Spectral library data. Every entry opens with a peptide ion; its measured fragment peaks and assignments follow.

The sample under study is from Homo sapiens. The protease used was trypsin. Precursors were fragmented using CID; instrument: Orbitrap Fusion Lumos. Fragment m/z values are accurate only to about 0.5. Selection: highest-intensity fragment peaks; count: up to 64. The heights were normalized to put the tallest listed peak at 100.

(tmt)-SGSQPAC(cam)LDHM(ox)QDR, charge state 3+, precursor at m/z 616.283
319.95 1
351.74 5
379.23 1
409.19 2
459.23 3 b7^2+
470.24 1
487.30 3
514.08 2
515.48 1
517.30 1
519.22 4
538.17 1
544.90 2
545.78 4 y8^2+
548.28 2
549.58 1
551.43 2
557.29 3
559.33 2
561.60 2
562.82 4
565.25 3 y4
567.33 6
568.40 2
572.16 3
573.18 2
576.20 2
577.73 2
583.47 3
584.35 42
586.03 4
588.57 8
589.39 18 b4
590.13 3
594.43 4
595.05 100
595.88 6
597.14 2
598.17 10
599.23 3
601.13 3
602.26 1
604.54 4
606.42 4
607.59 9
610.38 9 parent-H2O^3+
629.85 2 y10^2+
638.30 1
641.85 2
702.33 2 y5
708.91 5
715.19 1
757.36 5 b6
804.90 3
817.27 4 y6
836.97 11 b13^2+
845.85 2
866.51 2
917.47 2 b7
930.39 2 y7
1026.47 1
1090.41 4 y8
1145.59 3 b9
1146.75 1 b9 M+1
Certainty: 99%

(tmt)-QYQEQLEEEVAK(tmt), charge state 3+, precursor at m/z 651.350
230.26 2
259.06 2
343.33 2
358.21 3
359.40 2
376.30 42 y1
377.17 8 y1 M+1
388.02 3
393.57 2
429.36 4 y2-H2O
447.38 51 y2
448.32 10 y2 M+1
472.32 2
510.38 3 b6^2+
528.48 2
545.32 1
546.41 9 y3
547.39 4 y3 M+1
560.53 3
574.75 4 b7^2+
575.46 7
583.80 2
596.96 2
607.30 2
612.63 1
619.35 3
620.04 17
628.47 2
629.48 4
630.43 7 b8-H2O^2+
631.37 3
633.51 5
639.44 11 b8^2+
640.52 4
642.44 5
672.14 2
673.47 3
674.39 2
675.42 3 y4
676.37 2
695.13 3
704.08 65 b9^2+
704.91 5
705.66 2
728.47 4
739.43 3
744.54 2
753.61 100 b10^2+
754.37 10
755.16 3
770.61 2
780.60 2
789.14 96 b11^2+
790.10 11
804.27 2
828.72 2
830.46 2
906.40 3 b5
959.47 3
1019.58 5 b6
1020.53 2 b6 M+1
1144.66 2
1148.63 6 b7
1149.61 3 b7 M+1
Certainty: 99%

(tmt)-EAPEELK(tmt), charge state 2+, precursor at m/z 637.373
230.15 15
279.15 10
304.21 12
331.30 17 a1
354.31 9
359.28 35 b1
371.16 10
376.40 33 y1
402.27 15 a2
430.25 40 b2
475.49 13
480.68 9
489.38 31 y2
490.27 22
491.29 10
497.34 61
505.31 11
532.83 30
558.72 14
565.30 14
586.22 10
588.16 9
597.00 14
604.31 44
605.30 28
610.72 9
616.37 35
618.47 11 y3
619.19 13
620.03 15
621.86 15
625.56 41
626.41 14
628.43 38 parent-H2O^2+
631.32 11
649.61 11
650.34 10
653.68 81
654.35 12
656.42 13 b4
710.81 10
717.47 26
718.41 14
728.42 41
729.15 11
754.55 9
764.44 16
765.39 11
785.45 31 b5
786.41 15 b5 M+1
844.48 100 y5
860.28 9
890.07 9
898.54 22 b6
915.59 46 y6
916.63 11 y6 M+1
960.47 11
961.49 15
995.71 25
1044.45 20
1115.68 16
1116.64 39
1117.72 29
1119.70 24
Certainty: 90%

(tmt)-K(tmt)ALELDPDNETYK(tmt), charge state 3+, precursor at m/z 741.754
376.32 3 y1
386.37 2
437.68 1
450.79 5 b4^2+
451.46 1
507.32 3 b5^2+
516.24 3
539.28 6
540.38 2
548.17 2
548.97 1
555.71 2
556.52 1
565.06 100 b6^2+
566.08 5
567.01 1
591.48 1
640.44 6
641.43 3
661.85 1
671.10 13 b8^2+
680.33 1
688.65 1
705.69 2
720.37 2
722.50 2
727.66 4
730.23 1
736.10 2
737.21 1
751.55 2
769.46 3 y4
770.44 1 y4 M+1
792.50 8 b10^2+
834.09 2 b11-H2O^2+
843.21 3 b11^2+
883.47 7 y5
884.49 3 y5 M+1
900.54 1
933.95 1
970.51 1
974.58 2
998.32 4
1013.58 2 b5
1033.43 4
1034.25 3
1035.21 5
1078.56 3 y7-NH3
1095.56 26 y7
1096.61 17 y7 M+1
1097.55 2
1128.68 7 b6
1129.67 5 b6 M+1
1325.69 1
Certainty: 99%

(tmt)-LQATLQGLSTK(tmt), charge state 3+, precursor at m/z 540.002
358.36 2
369.90 2
376.29 8 y1
377.24 2 y1 M+1
443.16 2
471.48 8
477.32 5 y2
478.32 1 y2 M+1
514.02 1
522.29 2
525.43 1
528.27 100 b8^2+
534.17 5 parent-H2O^3+
562.52 2
564.40 7 y3
565.37 2
571.29 5 b9^2+
571.90 5
613.15 12 b10-H2O^2+
622.09 4 b10^2+
734.43 1 y5
884.59 1 b6
941.59 2 b7
942.58 1 b7 M+1
Certainty: 99%

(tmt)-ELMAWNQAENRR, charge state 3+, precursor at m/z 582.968
175.12 5 y1
223.21 18 y3^2+
230.19 5
284.13 5
359.19 7 b1
376.33 7
418.36 5
428.23 9 y3-NH3
430.70 6
444.30 7
472.36 14 b2
487.90 6 b6^2+
514.24 5
537.86 5
539.24 6
543.65 7
550.96 14
551.84 8
555.47 5
557.36 21 y4-NH3
558.33 25
561.64 12
562.72 6
565.00 7
565.99 6
567.02 11
568.07 9
568.89 7
570.02 6
571.42 21
572.86 7 y9^2+
573.79 7
574.41 32 y4
575.86 9
577.24 34 parent-H2O^3+
603.36 25 b3
604.62 11
628.40 23 y5-NH3
629.32 5
638.36 9 y10^2+
645.40 5 y5
673.31 6
674.38 79 b4
675.35 13 b4 M+1
681.22 7
694.99 40 y11^2+
739.33 5
750.33 5
756.45 10 y6-NH3
759.37 17
772.83 10
773.53 8 y6
786.77 38 b11^2+
787.46 20
788.50 6
795.21 71
796.02 100
797.03 51
845.50 5
860.52 24 b5
870.45 13 y7-NH3
886.56 6
974.51 10 b6
1302.67 11 b9
Certainty: 99%